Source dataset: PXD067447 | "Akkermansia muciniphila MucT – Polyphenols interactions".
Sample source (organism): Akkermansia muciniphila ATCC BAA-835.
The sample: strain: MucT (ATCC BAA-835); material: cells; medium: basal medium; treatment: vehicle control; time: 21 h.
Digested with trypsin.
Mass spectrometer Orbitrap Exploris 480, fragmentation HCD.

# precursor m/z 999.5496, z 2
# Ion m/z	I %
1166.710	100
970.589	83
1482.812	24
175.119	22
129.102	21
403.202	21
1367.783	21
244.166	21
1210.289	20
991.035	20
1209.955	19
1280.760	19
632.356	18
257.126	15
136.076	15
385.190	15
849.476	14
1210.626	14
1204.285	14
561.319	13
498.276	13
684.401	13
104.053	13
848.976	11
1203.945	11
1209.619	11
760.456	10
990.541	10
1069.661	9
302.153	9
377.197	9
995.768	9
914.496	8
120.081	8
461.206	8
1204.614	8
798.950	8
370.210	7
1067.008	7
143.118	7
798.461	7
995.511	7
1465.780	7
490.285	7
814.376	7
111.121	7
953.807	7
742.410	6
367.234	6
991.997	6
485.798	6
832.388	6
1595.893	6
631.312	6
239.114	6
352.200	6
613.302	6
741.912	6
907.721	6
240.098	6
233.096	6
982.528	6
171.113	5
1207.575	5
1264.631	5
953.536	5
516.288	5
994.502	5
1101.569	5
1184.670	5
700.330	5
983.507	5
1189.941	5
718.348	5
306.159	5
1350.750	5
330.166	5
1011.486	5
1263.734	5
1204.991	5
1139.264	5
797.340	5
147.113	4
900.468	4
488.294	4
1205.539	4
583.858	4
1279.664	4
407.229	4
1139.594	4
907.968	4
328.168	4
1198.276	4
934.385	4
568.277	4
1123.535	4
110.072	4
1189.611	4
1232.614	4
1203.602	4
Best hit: GLMTLDSNPVPIKAALAMR (prob. 99%)
Mods: none
Calculated mass: 1997.0802 Da
Matched intensity: 61%
Protein: 4-hydroxy-tetrahydrodipicolinate synthase (dapA, B2UMF2)
Location: 243-261
Measured neutral mass: 1997.085 Da
Assignments:
| m/z | ion |
|---|---|
| 175.12 | y1 |
| 306.16 | y2 |
| 377.20 | y3 |
| 490.29 | y4 |
| 561.32 | y5 |
| 632.36 | y6 |
| 760.46 | y7 |
| 970.59 | y9 |
| 485.80 | y9++ |
| 1069.66 | y10 |
| 1166.71 | y11 |
| 583.86 | y11++ |
| 1280.76 | y12 |
| 1367.78 | y13 |
| 684.40 | y13++ |
| 1482.81 | y14 |
| 741.91 | y14++ |
| 1595.89 | y15 |
| 798.46 | y15++ |
| 848.98 | y16++ |
| 914.50 | y17++ |
| 171.11 | b2 |
| 302.15 | b3 |
| 403.20 | b4 |
| 516.29 | b5 |
| 631.31 | b6 |
| 718.35 | b7 |
| 832.39 | b8 |
| 1263.73 | y12-NH3 |
| 1350.75 | y13-NH3 |
| 1465.78 | y14-NH3 |
| 385.19 | b4-H2O |
| 498.28 | b5-H2O |
| 613.30 | b6-H2O |
| 700.33 | b7-H2O |
| 814.38 | b8-H2O |
| 1011.49 | b10-NH3 |
| 143.12 | a2 |
| 488.29 | a5 |
| 990.54 | p-H2O++ |
| 991.04 | p-NH3++ |
| 233.10 | internal MT |
| 330.17 | internal TLD |
| 461.21 | internal MTLD |
| 104.05 | immonium M |
| 742.41 | y14++ isotope |
| 849.48 | y16++ isotope |